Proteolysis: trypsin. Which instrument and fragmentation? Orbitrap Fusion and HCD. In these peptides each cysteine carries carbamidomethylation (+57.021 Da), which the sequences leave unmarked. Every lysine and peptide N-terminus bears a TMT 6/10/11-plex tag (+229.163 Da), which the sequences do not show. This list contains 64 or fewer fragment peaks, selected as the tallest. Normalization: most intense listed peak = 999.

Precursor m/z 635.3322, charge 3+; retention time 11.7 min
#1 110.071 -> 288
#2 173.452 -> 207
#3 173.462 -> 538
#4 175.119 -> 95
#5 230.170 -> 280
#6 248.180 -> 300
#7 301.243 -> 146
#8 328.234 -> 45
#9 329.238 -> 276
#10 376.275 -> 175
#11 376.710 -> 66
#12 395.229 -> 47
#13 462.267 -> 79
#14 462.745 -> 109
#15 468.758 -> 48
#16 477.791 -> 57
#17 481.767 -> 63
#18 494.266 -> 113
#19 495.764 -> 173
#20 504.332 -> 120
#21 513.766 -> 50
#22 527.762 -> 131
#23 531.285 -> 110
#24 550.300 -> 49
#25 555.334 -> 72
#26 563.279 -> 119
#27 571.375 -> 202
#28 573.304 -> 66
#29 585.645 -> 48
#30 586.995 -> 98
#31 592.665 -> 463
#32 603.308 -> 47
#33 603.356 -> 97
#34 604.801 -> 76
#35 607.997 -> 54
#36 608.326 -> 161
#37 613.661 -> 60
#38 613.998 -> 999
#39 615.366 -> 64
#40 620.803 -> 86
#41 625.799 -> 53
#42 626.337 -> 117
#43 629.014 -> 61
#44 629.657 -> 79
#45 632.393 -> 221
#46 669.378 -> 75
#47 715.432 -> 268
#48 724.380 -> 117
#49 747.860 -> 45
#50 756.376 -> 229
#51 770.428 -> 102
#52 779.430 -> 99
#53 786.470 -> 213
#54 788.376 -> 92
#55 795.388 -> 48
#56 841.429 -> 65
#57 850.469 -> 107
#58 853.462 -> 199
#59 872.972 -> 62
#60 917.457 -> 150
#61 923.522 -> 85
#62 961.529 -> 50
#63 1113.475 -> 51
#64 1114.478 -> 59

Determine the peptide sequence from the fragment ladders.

The precursor, m/z 635.3322 with charge state 3+, has neutral mass 1902.975 Da.

Reading the y ions from the C-terminus, with water plus a proton (19.018) as the start:
y1 376.275: +357.257 = K(+229.16)
y2 504.332: +128.057 = Q
y3 632.393: +128.061 = Q
y4 779.430: +147.037 = M(+15.99)
y5 850.469: +71.039 = A
What is left from the last y ion to MH+: 1053.51 = a gap, not read here

b-ion series, N-terminus onward, starting at 1.007 (a proton):
b1 329.238: +328.231 = V with the terminal +229.16
b3 555.334: +226.096 = maybe E + P; order not shown
b4 669.378: +114.044 = N
b5 770.428: +101.050 = T
b6 917.457: +147.029 = M(+15.99)

From b 917.457, y 850.469 and the neutral mass: 137.06 = H

From these steps alone: V{226.096}NTM(ox)HAM(ox)QQK.

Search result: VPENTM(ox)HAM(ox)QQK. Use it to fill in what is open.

Gap 226.096 -> PE (226.095)
Total: 1902.970 Da calculated, 1902.975 Da from the precursor.

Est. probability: 0.99
Labelled peaks: 110.07 -> imm. H, 230.17 -> intact tag, 301.24 -> a1, 329.24 -> b1, 376.28 -> y1, 462.27 -> y6-CH4SO^2, 494.27 -> y6^2, 504.33 -> y2, 527.76 -> b7^2, 555.33 -> b3, 563.28 -> b8^2, 614.00 -> precursor-CH4SO^3, 615.37 -> y3-NH3, 629.66 -> precursor-NH3^3, 632.39 -> y3, 669.38 -> b4, 715.43 -> y4-CH4SO, 756.38 -> y11-CH4SO^2, 770.43 -> b5, 779.43 -> y4, 786.47 -> y5-CH4SO, 788.38 -> y11^2, 850.47 -> y5, 853.46 -> b6-CH4SO, 917.46 -> b6, 923.52 -> y6-CH4SO